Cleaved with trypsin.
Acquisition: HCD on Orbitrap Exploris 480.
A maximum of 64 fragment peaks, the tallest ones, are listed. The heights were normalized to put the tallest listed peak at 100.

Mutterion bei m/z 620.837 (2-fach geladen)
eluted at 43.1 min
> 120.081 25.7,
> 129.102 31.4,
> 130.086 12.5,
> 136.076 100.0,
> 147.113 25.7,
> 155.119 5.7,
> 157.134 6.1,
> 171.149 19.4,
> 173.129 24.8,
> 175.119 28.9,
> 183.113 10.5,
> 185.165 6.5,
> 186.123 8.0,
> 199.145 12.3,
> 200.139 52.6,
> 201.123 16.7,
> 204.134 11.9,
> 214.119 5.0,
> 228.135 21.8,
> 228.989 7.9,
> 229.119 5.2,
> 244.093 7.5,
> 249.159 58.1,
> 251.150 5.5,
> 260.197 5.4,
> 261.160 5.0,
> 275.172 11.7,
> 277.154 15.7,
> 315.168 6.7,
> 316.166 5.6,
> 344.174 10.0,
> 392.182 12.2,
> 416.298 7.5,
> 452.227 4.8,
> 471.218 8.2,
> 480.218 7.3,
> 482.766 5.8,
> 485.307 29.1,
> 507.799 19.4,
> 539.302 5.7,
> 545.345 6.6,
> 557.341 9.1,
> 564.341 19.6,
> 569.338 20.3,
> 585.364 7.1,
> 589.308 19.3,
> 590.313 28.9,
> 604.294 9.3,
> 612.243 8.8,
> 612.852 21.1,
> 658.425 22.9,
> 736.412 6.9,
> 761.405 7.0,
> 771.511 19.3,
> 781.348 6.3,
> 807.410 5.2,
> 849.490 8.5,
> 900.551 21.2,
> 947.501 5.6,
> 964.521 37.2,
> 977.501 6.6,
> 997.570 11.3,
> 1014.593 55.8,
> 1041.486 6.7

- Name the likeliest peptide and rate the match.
  YIDLNHPLAGK (confidence 99%)

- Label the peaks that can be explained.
  y1: 147.11
y2: 204.13
y3: 275.17
y5: 485.31
y7: 736.41
y8: 849.49
y9: 964.52
y9^2: 482.77
y10^2: 539.30
b2: 277.15
b3: 392.18
y1-H2O: 129.10
y1-NH3: 130.09
y2-H2O: 186.12
y9-NH3: 947.50
a2: 249.16
internal DLNH: 480.22
Imm-Y: 136.08

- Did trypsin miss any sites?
  There are none.

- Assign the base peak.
  m/z: 136.076 | Ion: Imm-Y | Description: the immonium ion of tyrosine

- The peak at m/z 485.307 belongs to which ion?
  The peak at m/z 485.307 is y5: the last 5 residues (PLAGK), charge 1+.